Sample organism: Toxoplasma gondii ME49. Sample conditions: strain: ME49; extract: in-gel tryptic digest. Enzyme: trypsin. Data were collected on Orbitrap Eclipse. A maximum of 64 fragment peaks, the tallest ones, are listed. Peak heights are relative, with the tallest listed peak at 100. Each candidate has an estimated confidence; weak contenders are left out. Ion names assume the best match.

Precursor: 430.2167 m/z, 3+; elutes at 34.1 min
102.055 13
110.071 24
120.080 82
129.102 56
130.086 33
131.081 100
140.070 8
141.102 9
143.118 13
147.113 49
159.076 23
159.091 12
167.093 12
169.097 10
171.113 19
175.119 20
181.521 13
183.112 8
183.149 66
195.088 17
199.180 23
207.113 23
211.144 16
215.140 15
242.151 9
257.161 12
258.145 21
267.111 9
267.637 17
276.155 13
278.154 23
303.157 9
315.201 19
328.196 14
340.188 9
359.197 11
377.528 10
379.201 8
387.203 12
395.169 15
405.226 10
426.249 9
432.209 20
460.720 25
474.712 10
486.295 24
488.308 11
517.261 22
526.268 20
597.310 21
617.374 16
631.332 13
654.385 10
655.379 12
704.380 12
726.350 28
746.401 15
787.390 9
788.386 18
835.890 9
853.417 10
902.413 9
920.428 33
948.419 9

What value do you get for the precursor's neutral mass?
Multiplying (m/z − 1.00728) by 3 gives a neutral mass of 1287.628 Da.

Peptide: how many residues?
12 residues in total.

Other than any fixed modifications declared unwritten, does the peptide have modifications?
No modifications to list.

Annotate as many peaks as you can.
102.055 [imm E], 110.071 [imm H], 120.080 [imm F], 129.102 [y1-H2O], 130.086 [y1-NH3], 131.081 [a2], 141.102 [internal AP-CO], 143.118 [internal IG-CO], 147.113 [y1], 159.076 [b2], 167.093 [internal GH-CO], 169.097 [internal AP], 171.113 [internal IG], 183.149 [internal PI-CO], 195.088 [internal GH], 211.144 [internal PI], 267.111 [internal HE], 278.154 [y2], 377.528 [y10³⁺], 379.201 [y3], 395.169 [internal GHEA], 405.226 [internal PIGH], 432.209 [y7²⁺], 460.720 [y8²⁺], 517.261 [y9²⁺], 526.268 [y4], 597.310 [y5], 726.350 [y6], 902.413 [y8-H2O], 920.428 [y8]

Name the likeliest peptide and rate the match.
SAPIGHEAFTMK (99%)